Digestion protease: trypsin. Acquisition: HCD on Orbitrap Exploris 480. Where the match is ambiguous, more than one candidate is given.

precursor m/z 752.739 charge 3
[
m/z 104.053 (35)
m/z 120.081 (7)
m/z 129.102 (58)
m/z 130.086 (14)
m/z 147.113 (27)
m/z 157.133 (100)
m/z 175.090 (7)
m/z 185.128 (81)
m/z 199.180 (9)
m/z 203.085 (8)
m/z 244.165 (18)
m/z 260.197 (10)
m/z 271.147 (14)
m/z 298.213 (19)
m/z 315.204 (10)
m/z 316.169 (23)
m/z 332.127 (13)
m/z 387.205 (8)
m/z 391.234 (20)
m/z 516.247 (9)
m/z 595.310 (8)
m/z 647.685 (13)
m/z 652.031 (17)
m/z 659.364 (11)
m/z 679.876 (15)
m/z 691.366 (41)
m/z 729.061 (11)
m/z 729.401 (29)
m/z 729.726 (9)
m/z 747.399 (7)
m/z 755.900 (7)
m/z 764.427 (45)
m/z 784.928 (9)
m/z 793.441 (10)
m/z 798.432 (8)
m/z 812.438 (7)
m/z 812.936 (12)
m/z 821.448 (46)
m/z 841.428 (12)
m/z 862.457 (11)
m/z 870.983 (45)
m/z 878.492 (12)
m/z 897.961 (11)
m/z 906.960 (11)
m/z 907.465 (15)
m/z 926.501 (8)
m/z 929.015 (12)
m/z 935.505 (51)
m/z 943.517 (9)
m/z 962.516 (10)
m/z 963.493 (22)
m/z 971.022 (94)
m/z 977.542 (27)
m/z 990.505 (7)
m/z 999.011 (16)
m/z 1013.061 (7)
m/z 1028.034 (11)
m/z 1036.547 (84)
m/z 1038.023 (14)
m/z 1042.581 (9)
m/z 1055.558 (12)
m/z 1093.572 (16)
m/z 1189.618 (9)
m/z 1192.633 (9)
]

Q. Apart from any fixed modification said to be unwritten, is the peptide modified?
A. Modifications to report: none.

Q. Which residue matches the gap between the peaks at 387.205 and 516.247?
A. Here the gap is 129.042, a match for glutamate (E) with its residue mass of 129.043.

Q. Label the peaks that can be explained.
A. 104.053 imm. M | 120.081 imm. F | 129.102 y1-H2O | 130.086 y1-NH3 | 147.113 y1 | 157.133 a2 | 175.090 MA-CO internal | 185.128 b2 | 203.085 MA internal | 260.197 y2 | 316.169 b3 | 332.127 MAE internal | 387.205 b4 | 516.247 b5 | 595.310 y10^2 | 647.685 y17^3 | 659.364 y11^2 | 691.366 y18^3 | 729.061 y19^3 | 747.399 y7-H2O | 764.427 y13^2 | 812.438 y14-H2O^2 | 812.936 y14-NH3^2 | 821.448 y14^2 | 870.983 y15^2 | 926.501 y16-H2O^2 | 935.505 y16^2 | 962.516 y17-NH3^2 | 963.493 b17^2 | 971.022 y17^2 | 990.505 b18-NH3^2 | 999.011 b18^2 | 1028.034 y18-NH3^2 | 1036.547 y18^2 | 1055.558 b19^2 | 1189.618 y10

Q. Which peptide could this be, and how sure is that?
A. {"ALMAEVNPLKHRMEAFSALK": "firm"}